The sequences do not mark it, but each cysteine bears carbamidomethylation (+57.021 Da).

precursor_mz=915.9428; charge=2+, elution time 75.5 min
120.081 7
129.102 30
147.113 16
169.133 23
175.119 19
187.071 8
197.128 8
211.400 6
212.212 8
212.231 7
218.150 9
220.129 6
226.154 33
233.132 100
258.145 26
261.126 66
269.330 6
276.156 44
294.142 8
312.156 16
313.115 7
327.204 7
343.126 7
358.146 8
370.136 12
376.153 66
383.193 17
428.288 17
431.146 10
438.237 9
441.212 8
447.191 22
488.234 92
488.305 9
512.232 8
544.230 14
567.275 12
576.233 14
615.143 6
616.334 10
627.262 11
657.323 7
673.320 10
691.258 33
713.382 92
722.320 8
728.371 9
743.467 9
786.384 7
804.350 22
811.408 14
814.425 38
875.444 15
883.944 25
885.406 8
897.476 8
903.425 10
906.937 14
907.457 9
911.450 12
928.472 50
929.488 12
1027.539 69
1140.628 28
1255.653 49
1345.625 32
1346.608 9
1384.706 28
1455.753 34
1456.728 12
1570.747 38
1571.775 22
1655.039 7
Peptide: M(ox)LDAEDIVNTPKPDEK
Estimated confidence: 99%
Theoretical neutral mass: 1829.8717 Da
Share of listed intensity explained: 76%
Cleavages seen: 13 of 15
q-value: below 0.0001
Ions assigned: 129.102 y1-H2O | 147.113 y1 | 187.071 int(DA) | 197.128 b2-CH4SO | 226.154 int(PK) | 233.132 a2 | 258.145 y2-H2O | 261.126 b2 | 276.156 y2 | 312.156 b3-CH4SO | 327.204 int(IVN) | 358.146 b3-H2O | 376.153 b3 | 383.193 b4-CH4SO | 438.237 int(PKPD) | 447.191 b4 | 488.234 y4 | 512.232 b5-CH4SO | 567.275 int(PKPDE) | 576.233 b5 | 616.334 y5 | 627.262 b6-CH4SO | 691.258 b6 | 713.382 y6 | 728.371 y13++ | 804.350 b7 | 814.425 y7 | 883.944 parent-CH4SO++ | 885.406 b8-H2O | 903.425 b8 | 906.937 parent-H2O++ | 911.450 y8-NH3 | 928.472 y8 | 1027.539 y9 | 1140.628 y10 | 1255.653 y11 | 1384.706 y12 | 1455.753 y13 | 1570.747 y14

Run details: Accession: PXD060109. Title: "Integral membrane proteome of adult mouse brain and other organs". The origin of the sample is Mus musculus. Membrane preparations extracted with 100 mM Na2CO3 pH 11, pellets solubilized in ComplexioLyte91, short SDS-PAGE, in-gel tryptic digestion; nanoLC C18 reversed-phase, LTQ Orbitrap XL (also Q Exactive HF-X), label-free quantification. Sample details: genotype: wild type; material: skeletal muscle; extract: integral membrane fraction (carbonate-extracted); time: adult. For digestion, trypsin was used.